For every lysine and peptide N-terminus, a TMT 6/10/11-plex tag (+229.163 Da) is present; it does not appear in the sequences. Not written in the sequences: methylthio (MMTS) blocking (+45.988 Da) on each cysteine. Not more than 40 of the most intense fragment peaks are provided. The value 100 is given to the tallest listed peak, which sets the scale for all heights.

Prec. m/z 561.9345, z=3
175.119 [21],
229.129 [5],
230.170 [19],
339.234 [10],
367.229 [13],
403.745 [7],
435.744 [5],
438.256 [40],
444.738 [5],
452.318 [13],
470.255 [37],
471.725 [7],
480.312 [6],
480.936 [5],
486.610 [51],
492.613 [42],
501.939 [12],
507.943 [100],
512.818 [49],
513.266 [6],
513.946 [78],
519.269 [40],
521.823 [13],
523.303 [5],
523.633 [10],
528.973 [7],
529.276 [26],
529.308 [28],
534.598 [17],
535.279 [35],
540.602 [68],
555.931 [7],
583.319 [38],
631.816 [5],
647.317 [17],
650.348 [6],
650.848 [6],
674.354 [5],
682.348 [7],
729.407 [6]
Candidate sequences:
1. HIM[Oxidation]SRS[Phospho]PM[Oxidation]VER, 98%
Formula: C63[13C]4H116N20[15N]O23PS2
Matched intensity: 32%
Backbone bonds with an ion: 5 of 10
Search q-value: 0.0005
Precursor neutral mass: 1682.782 Da
Residues whose order the peaks leave open: M3-R5, P7-E10
Fragment annotation: [(175.119, "y1 +R"), (647.317, "y5"), (367.229, "b1 +H"), (480.312, "b2 +I"), (435.744, "b5^2+ +M[Oxidation]SR"), (583.319, "y5-CH4SO"), (470.255, "b6-H3PO4^2+"), (339.234, "a1"), (452.318, "a2"), (529.276, "p-H3PO4^3+"), (540.602, "p-CH4SO^3+"), (555.931, "p-H2O^3+"), (230.170, "cleaved tag")]

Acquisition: Sample species: Mus musculus. Sample conditions: strain: C57BL/6J; material: quadriceps muscle; extract: TiO2 phosphopeptide enrichment (acetyl-lysine flow-through); sex: female; mixed groups: young, aged, aged + Corylin, pooled reference. Proteolysis was carried out with trypsin. Instrument | Orbitrap Fusion Lumos.